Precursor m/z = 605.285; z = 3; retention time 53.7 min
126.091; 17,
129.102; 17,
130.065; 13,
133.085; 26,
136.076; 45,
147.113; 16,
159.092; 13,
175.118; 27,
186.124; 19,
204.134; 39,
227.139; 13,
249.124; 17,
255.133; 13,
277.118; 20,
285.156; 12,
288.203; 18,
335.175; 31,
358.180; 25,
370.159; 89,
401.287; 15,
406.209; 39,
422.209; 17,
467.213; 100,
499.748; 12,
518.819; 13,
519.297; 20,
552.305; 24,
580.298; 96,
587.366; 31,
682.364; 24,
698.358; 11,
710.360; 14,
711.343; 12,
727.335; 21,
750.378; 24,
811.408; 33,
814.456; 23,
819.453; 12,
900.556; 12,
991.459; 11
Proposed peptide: (+26.02)-VEDPLM(+15.99)FEEYIAMGK - strong
Modified residues: an acetaldehyde adduct on the N-terminus and oxidation on M6
Calculated monoisotopic mass: 1812.8314 Da
Share of listed intensity explained: 70%
Taxon: Drosophila melanogaster
Residues whose order the peaks leave open: F7-E8
Assigned peaks: 126.09 [b1] | 129.10 [y1-H2O] | 136.08 [imm Y] | 147.11 [y1] | 186.12 [y2-H2O] | 204.13 [y2] | 227.14 [a2] | 249.12 [internal FE-CO] | 255.13 [b2] | 277.12 [internal FE] | 335.18 [y3] | 358.18 [internal PLM(+15.99)] | 370.16 [b3] | 406.21 [y4] | 467.21 [b4] | 519.30 [y5] | 552.31 [a5] | 580.30 [b5] | 682.36 [y6] | 727.34 [b6] | 811.41 [y7]

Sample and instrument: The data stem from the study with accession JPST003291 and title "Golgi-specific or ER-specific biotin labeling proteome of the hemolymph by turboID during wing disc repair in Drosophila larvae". The specimen is from Drosophila melanogaster. Larval hemolymph was collected; biotinylated proteins were captured on NeutrAvidin beads, trypsin-digested and desalted on SDB tips. Peptides ran on EASY-nLC 1200 with a C18 nano column and Q Exactive in data-dependent mode, with label-free quantification. Recorded for this sample: material: larval hemolymph; genotype: fat body Mgat2-V5-TurboID (Golgi-targeted); treatment: wing disc ablation. Digestion was done with trypsin. Instrument: Q Exactive (fragmentation by HCD).